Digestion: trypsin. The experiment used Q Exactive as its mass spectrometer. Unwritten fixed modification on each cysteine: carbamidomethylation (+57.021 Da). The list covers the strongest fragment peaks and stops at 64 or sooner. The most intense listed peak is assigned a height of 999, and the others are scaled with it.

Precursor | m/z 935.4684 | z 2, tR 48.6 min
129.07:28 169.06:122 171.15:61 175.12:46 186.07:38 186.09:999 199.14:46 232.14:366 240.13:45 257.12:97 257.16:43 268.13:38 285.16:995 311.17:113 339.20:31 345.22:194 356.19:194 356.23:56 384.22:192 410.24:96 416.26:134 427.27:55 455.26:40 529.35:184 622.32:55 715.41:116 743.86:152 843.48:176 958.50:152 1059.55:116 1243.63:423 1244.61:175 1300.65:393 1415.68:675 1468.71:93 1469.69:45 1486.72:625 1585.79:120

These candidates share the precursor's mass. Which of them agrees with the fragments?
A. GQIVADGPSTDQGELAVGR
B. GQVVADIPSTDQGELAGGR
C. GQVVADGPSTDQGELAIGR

The answer is C.

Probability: 99%
Ions assigned:
b2	186.09
b3	285.16
y14	1415.68
y15	1486.72
y12	1243.63
y13	1300.65
y2	232.14
y3	345.22
b4	384.22
y5	529.35
y8	843.48
y15^2	743.86
y9	958.50
y4	416.26
b2-17	169.06
y16	1585.79
y7	715.41
y10	1059.55
y15-18	1468.71
int VV-28	171.15
a4	356.23
y12^2	622.32
a5	427.27
y1	175.12
int VV	199.14
y15-17	1469.69
a3	257.16
b5	455.26
b3-17	268.13